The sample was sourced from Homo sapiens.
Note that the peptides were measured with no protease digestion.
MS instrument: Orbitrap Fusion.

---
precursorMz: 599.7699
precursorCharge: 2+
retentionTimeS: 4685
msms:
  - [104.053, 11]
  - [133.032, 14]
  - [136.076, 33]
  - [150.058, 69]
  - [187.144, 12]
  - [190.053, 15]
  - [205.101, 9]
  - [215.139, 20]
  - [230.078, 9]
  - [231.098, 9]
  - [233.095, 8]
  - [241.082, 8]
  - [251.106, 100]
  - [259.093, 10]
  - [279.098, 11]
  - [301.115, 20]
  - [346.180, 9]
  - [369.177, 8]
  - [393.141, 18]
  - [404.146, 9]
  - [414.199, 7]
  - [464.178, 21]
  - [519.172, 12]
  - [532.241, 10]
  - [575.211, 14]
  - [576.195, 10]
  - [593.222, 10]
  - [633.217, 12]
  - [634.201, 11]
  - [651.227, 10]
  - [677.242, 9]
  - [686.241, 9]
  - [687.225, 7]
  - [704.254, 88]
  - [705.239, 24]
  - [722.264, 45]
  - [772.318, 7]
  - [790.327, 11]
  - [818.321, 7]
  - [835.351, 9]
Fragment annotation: [(150.058, "y1 +M"), (251.106, "y2 +T"), (259.093, "b2 +EE"), (651.227, "b5 +YDN"), (722.264, "b6 +A"), (835.351, "b7 +I"), (233.095, "y2-H2O"), (346.180, "y3-H2O"), (241.082, "b2-H2O"), (404.146, "b3-H2O"), (519.172, "b4-H2O"), (633.217, "b5-H2O"), (634.201, "b5-NH3"), (704.254, "b6-H2O"), (705.239, "b6-NH3"), (818.321, "b7-NH3"), (231.098, "a2"), (187.144, "int. IT-CO"), (215.139, "int. IT"), (230.078, "int. DN"), (279.098, "int. YD"), (301.115, "int. DNA"), (393.141, "int. YDN"), (414.199, "int. DNAI"), (464.178, "int. YDNA"), (104.053, "immonium M"), (136.076, "immonium Y")]
Rank 1: EEYDNAIITM, confident
Modifications: none | Formula: C51H79N11O20S | Monoisotopic mass: 1197.5224 Da | Cleavages seen: 6 of 9